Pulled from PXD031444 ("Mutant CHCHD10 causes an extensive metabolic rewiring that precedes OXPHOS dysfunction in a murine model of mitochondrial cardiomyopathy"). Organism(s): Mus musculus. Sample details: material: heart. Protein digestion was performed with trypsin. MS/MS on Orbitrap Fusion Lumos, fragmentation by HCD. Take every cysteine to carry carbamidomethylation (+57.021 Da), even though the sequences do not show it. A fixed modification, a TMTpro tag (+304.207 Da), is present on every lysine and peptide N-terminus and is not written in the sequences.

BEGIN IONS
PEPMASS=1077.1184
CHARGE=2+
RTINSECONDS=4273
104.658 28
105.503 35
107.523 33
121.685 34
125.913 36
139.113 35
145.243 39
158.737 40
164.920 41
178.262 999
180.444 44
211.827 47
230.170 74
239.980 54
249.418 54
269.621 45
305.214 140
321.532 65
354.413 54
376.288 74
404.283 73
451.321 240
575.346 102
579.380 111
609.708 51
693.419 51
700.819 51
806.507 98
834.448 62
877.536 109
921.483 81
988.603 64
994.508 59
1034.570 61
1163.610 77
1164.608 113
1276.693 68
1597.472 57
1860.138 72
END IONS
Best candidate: VGNVCSLEIANIQK
Assignment confidence: near certain
Modified residues: only the fixed ones
Calculated monoisotopic mass: 2152.2171 Da
Precursor mass error: +2.4 ppm
Share of listed intensity explained: 33%
Cleavages seen: 10 of 13
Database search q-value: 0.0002
Measured neutral mass: 2152.222 Da
Order not shown by the fragments: G2-N3, V4-C5, N11-I12
Fragment annotation:
| m/z | ion |
|---|---|
| 305.214 | tag ion |
| 376.288 | a(1) |
| 404.283 | b(1) |
| 451.321 | y(1) |
| 575.346 | b(3) |
| 579.380 | y(2) |
| 806.507 | y(4) |
| 834.448 | b(5) |
| 921.483 | b(6) |
| 1034.570 | b(7) |
| 1163.610 | b(8) |
| 1276.693 | b(9) |